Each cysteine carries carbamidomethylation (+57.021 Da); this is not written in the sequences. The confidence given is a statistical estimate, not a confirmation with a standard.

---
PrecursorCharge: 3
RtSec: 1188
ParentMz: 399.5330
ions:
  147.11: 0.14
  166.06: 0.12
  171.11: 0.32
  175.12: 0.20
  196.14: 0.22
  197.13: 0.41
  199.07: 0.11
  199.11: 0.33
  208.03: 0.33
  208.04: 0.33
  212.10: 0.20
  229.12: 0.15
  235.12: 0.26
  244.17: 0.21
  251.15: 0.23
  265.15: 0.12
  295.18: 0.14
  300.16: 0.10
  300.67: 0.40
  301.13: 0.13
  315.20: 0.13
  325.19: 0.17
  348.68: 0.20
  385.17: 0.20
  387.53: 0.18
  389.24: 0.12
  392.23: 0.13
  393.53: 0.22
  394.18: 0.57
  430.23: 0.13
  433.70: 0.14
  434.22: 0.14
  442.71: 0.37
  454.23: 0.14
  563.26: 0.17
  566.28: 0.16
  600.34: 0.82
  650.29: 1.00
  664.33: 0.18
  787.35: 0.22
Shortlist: {"QLAPHSEQMR": "99%"}
Chemical formula: C49H81N17O16S
Mass error: +0.3 ppm
Explained intensity: 37%
Bonds covered: 6 of 9
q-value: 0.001
Organism: Mus musculus
Observed mass: 1195.577 Da
Specificity: one end was not made by the enzyme
Peak assignments: y_1 (175.12), b_5-18^2 (265.15), b_3-18 (295.18), y_6-18^2 (385.17), b_4-18 (392.23), precursor-18^3 (393.53), y_6^2 (394.18), y_7-18^2 (433.70), y_3 (434.22), y_7^2 (442.71), y_4 (563.26), y_5 (650.29), y_6 (787.35)

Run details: Origin (species): Mus musculus. Experimental condition: material: cerebrospinal fluid. The enzyme used for digestion was trypsin. MS2 spectra: HCD, acquired on Q Exactive HF.